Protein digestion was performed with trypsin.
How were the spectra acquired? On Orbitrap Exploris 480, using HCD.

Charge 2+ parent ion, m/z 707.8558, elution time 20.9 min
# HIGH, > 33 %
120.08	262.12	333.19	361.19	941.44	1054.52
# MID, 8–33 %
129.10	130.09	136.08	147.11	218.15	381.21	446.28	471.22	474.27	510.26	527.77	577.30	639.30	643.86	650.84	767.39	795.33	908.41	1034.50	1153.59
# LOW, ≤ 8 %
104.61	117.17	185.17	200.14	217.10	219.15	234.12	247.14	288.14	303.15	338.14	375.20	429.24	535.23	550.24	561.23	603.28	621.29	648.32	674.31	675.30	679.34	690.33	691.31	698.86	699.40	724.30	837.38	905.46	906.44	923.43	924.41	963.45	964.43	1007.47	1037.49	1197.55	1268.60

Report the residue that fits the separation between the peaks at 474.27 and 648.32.
For a gap of 174.05, the match is cysteine (C) with propionamide, with residue mass 174.05.

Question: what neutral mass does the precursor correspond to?
1413.697 Da, from (m/z − 1.00728) × 2.

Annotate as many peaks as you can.
y1 (147.11); y2 (218.15); y3 (381.21); y4 (510.26); y5 (639.30); y6 (767.39); y7 (941.44); y7++ (471.22); y8 (1054.52); y8++ (527.77); y9 (1153.59); y9++ (577.30); y10++ (650.84); y11++ (679.34); b3 (262.12); b4 (361.19); b5 (474.27); b6 (648.32); b8 (905.46); b9 (1034.50); b10 (1197.55); b11 (1268.60); y1-H2O (129.10); y1-NH3 (130.09); y2-H2O (200.14); y5-H2O (621.29); y6-H2O++ (375.20); y7-H2O (923.43); y7-NH3 (924.41); y8-NH3 (1037.49); a3 (234.12); a4 (333.19); a5 (446.28); int. FV-CO (219.15); int. FV (247.14); int. IC[+71.0371] (288.14); int. C[+71.0371]K (303.15); int. C[+71.0371]KEE (561.23); immonium F (120.08); immonium Y (136.08)

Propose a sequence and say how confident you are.
GGFVIC[+71.0371]KEEYAK, fairly confident